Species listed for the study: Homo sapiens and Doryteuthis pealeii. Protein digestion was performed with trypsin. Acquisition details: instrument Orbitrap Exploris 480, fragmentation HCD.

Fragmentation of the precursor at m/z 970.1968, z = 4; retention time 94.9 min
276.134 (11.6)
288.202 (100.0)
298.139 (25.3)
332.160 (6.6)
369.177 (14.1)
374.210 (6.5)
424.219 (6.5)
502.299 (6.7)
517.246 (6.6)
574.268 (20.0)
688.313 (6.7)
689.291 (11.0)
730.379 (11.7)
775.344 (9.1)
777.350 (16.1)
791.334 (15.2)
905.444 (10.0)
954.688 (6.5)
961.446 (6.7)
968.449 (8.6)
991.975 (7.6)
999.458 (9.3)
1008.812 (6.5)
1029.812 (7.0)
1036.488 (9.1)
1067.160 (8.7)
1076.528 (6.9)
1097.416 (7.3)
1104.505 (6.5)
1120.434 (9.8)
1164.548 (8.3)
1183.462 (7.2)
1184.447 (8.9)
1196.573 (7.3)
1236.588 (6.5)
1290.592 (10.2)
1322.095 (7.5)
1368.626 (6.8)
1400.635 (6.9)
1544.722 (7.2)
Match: APEAM[Oxidation]FQPSFLGM[Oxidation]ESAGIHETTYNSIMKC[Carbamidomethyl]DVDIR
Conf.: 0.80
Next best: APEAM[Oxidation]FQPSFLGMESAGIHETTYNSIM[Oxidation]KC[Carbamidomethyl]DVDIR 0.05; something else 0.15
The peaks do not settle the modification site.
From protein: Actin (Q9NC39) | Position in protein: 168-201 | Precursor neutral mass: 3876.758 Da
Fragment matches (best match):
- internal FQ, 276.13
- y2, 288.20
- b3, 298.14
- internal PSF, 332.16
- b4, 369.18
- y4, 502.30
- y6, 777.35
- b7, 791.33
- y7, 905.44
- y25 3+, 968.45
- y27 3+, 1029.81
- y8, 1036.49
- y23 2+, 1322.10